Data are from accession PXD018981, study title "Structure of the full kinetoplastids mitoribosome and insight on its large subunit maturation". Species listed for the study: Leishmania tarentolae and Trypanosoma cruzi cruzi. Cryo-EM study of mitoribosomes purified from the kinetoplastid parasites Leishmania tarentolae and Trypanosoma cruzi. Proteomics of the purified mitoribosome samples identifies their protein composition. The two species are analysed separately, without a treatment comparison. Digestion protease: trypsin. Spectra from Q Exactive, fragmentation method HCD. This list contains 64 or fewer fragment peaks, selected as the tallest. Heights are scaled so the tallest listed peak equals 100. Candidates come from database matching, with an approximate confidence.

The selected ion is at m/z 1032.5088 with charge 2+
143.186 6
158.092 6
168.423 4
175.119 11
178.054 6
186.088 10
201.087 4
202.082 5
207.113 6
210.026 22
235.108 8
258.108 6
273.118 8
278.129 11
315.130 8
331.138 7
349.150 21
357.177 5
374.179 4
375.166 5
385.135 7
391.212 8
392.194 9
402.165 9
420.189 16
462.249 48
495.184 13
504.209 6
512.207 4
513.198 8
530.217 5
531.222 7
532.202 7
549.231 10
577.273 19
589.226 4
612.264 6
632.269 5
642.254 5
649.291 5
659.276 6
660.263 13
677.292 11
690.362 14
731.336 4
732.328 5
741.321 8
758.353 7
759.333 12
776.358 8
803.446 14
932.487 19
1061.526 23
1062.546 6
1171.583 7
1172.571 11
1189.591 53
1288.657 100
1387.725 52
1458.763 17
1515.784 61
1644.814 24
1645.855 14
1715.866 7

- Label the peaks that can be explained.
  175.119 (y1 +R), 278.129 (y2 +C), 391.212 (y3 +L), 462.249 (y4 +A), 577.273 (y5 +D), 690.362 (y6 +L), 803.446 (y7 +L), 932.487 (y8 +E), 1061.526 (y9 +E), 1189.591 (y10 +Q), 1288.657 (y11 +V), 1387.725 (y12 +V), 1458.763 (y13 +A), 1515.784 (y14 +G), 1644.814 (y15 +E), 1715.866 (y16 +A), 235.108 (b2 +FS), 349.150 (b3 +N), 420.189 (b4 +A), 549.231 (b5 +E), 677.292 (b7 +GA), 776.358 (b8 +V), 158.092 (y1-NH3), 1171.583 (y10-H2O), 1172.571 (y10-NH3), 331.138 (b3-H2O), 531.222 (b5-H2O), 532.202 (b5-NH3), 589.226 (b6-NH3), 659.276 (b7-H2O), 660.263 (b7-NH3), 758.353 (b8-H2O), 759.333 (b8-NH3), 207.113 (a2), 392.194 (a4), 649.291 (a7), 186.088 (int(NA)), 201.087 (int(AE)), 202.082 (int(SN)), 258.108 (int(QE)), 273.118 (int(SNA)), 315.130 (int(NAE)), 357.177 (int(VQE)), 402.165 (int(SNAE))

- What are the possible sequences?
  - FSNAEGAVVQEELLDALCR, confident

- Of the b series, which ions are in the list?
  b2, b3, b4, b5, b7 and b8.

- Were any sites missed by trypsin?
  Missed sites: 0.

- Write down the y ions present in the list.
  y1, y2, y3, y4, y5, y6, y7, y8, y9, y10, y11, y12, y13, y14, y15 and y16.

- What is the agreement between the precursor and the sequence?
  Theory gives m/z 1032.5070; the error is then +1.8 ppm.